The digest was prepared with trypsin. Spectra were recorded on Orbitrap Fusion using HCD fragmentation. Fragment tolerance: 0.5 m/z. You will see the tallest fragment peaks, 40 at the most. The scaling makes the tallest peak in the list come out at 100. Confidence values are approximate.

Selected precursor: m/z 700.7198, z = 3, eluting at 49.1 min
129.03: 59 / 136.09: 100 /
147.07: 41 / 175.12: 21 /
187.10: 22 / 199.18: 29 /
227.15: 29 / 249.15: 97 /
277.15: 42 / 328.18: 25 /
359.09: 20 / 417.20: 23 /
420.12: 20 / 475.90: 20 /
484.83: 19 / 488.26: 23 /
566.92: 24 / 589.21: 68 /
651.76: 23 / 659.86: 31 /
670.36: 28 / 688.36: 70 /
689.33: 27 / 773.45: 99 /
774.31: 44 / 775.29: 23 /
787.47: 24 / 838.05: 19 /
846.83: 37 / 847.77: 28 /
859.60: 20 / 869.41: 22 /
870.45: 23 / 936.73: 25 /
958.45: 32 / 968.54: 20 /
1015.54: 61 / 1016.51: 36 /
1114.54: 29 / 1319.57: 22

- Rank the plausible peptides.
  1. QKYPELQVVGGNVVTAAQAK (prob. 99%)

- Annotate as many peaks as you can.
  y1-H2O or b2^2+: 129.03
Y immonium: 136.09
y1: 147.07
y3-H2O: 328.18
y4: 417.20
b3: 420.12
b8-H2O^2+: 484.83
y5: 488.26
y6: 589.21
y7-H2O: 670.36
y7: 688.36
y7 M+1: 689.33
y8: 787.47
b7-NH3: 870.45
y10: 958.45
b19-H2O^2+ or b8-H2O: 968.54
y11: 1015.54
y11 M+1: 1016.51
y12: 1114.54